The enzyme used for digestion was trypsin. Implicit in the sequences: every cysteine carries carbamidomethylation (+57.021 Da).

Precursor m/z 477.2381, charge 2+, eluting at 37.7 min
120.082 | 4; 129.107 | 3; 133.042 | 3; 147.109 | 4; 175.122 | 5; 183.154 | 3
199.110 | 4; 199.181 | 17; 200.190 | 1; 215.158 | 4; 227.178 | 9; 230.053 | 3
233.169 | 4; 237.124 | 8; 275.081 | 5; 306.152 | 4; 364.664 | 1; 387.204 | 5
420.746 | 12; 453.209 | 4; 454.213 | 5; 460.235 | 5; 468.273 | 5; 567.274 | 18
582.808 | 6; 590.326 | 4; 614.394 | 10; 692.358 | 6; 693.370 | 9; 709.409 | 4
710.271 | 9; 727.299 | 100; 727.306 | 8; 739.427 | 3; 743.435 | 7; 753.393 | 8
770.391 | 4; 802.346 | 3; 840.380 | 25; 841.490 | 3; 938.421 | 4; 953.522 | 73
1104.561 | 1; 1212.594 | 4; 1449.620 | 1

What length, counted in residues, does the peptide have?
7 residues in total.

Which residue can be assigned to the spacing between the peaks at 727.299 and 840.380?
Here the gap is 113.081, a match for leucine or isoleucine (L/I) with its residue mass of 113.084.

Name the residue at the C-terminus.
Arginine, i.e. R.

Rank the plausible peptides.
1. LLCNFMR (confidence 0.95)

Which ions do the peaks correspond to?
  120.082 Imm-F
  133.042 Imm-C(cam)
  175.122 y1
  199.181 a2
  227.178 b2
  275.081 int. CN
  387.204 b3
  567.274 y4
  710.271 y5-NH3
  727.299 y5
  840.380 y6

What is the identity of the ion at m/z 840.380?
m/z 840.380: y6, the last 6 residues (LCNFMR), charge 1+.